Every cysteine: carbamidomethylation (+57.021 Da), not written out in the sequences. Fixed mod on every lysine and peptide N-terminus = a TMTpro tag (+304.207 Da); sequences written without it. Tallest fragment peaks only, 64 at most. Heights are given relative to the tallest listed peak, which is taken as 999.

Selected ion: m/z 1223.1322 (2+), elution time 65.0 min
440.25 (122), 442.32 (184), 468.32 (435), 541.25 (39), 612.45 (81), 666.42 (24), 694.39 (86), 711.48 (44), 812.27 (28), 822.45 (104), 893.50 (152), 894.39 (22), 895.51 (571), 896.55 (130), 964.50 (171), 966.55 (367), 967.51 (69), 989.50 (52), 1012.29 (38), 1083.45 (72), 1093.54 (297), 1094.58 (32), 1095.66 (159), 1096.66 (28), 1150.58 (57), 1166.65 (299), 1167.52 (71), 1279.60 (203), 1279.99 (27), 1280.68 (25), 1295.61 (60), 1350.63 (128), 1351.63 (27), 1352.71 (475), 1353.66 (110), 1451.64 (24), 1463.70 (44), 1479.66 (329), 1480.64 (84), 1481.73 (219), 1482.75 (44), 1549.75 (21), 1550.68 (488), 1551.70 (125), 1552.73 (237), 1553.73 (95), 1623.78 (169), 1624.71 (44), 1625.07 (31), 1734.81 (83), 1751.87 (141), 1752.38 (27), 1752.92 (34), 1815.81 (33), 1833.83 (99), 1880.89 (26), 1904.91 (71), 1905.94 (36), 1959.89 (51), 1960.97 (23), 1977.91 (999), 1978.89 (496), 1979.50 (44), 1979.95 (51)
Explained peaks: 442.32 = y4; 541.25 = y5 +V; 612.45 = y6 +A; 711.48 = y7 +V; 895.51 = y9 +PS; 966.55 = y10 +A; 1095.66 = y11 +E; 1166.65 = y12 +A; 1295.61 = y13 +E; 1352.71 = y14 +G; 1481.73 = y15 +E; 1552.73 = y16 +A; 1623.78 = y17 +A; 1751.87 = y18 +Q; 1880.89 = y19 +E; 1977.91 = y20 +P; 989.50 = y20(2+); 468.32 = b1 +Y; 694.39 = b3 +PE; 822.45 = b4 +Q; 893.50 = b5 +A; 964.50 = b6 +A; 1093.54 = b7 +E; 1150.58 = b8 +G; 1279.60 = b9 +E; 1350.63 = b10 +A; 1479.66 = b11 +E; 1550.68 = b12 +A; 1734.81 = b14 +PS; 1833.83 = b15 +V; 1904.91 = b16 +A; 1463.70 = y15-H2O; 1959.89 = y20-H2O; 1815.81 = b15-H2O; 440.25 = a1; 666.42 = a3; 1451.64 = a11; 894.39 = b5+i; 896.55 = y9+i; 967.51 = y10+i; 1094.58 = b7+i; 1096.66 = y11+i; 1167.52 = y12+i; 1351.63 = b10+i; 1353.66 = y14+i; 1480.64 = b11+i; 1482.75 = y15+i; 1551.70 = b12+i; 1553.73 = y16+i; 1624.71 = y17+i; 1905.94 = b16+i; 1978.89 = y20+i
Potential peptides:
* YPEQAAEGEAEAPSVAVPAVR	secure
Formula: C101[13C]7H170N26[15N]2O36 | Monoisotopic mass: 2444.2508 Da | Error: -0.4 ppm | Intensity explained: 95% | Species: Streptomyces formicae | Residues whose order the peaks leave open: P13-S14, P18-R21

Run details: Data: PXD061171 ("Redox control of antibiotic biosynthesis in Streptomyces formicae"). Material from Streptomyces formicae was analysed. Sample conditions: material: whole-cell biomass; medium: SFM agar; time: 5 days growth. enzyme=trypsin. Note that the data were acquired on Orbitrap Eclipse with CID fragmentation. Low-resolution MS/MS; allow 0.5 m/z on fragment masses.